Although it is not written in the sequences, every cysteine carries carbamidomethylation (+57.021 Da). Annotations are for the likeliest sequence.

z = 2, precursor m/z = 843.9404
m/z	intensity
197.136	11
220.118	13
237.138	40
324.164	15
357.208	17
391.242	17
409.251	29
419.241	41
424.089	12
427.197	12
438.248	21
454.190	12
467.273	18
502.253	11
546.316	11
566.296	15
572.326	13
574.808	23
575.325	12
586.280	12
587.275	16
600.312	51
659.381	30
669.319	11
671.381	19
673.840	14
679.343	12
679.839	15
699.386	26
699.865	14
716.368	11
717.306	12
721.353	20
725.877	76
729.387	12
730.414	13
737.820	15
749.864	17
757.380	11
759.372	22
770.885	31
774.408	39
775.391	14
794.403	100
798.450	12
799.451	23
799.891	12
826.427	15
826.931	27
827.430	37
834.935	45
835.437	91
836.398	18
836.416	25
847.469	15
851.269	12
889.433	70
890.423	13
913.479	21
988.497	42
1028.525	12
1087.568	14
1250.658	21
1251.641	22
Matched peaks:
b2+	237.138
b3+	324.164
b4-H2O+	419.241
b5+	600.312
y5+	659.381
a6+	671.381
y11-NH3++	673.840
b6+	699.386
y12++	725.877
y6-NH3+	757.380
b13++	770.885
y6+	774.408
y13++	794.403
b7+	798.450
prec-H2O++	834.935
prec-NH3++	835.437
y7+	889.433
b8+	913.479
y8+	988.497
y9+	1087.568
y10+	1250.658
Top candidate: VHSIYVVDDENRLK
Confidence: 99%
Observed mass: 1685.866 Da
Residues whose order the peaks leave open: E10-L13

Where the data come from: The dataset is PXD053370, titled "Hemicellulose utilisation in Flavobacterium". Species: Flavobacterium sp. F52. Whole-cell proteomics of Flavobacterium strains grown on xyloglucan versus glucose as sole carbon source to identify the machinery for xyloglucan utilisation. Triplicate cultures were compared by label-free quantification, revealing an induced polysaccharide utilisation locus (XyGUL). Protease used: trypsin. Mass spectrometer used: Orbitrap Fusion.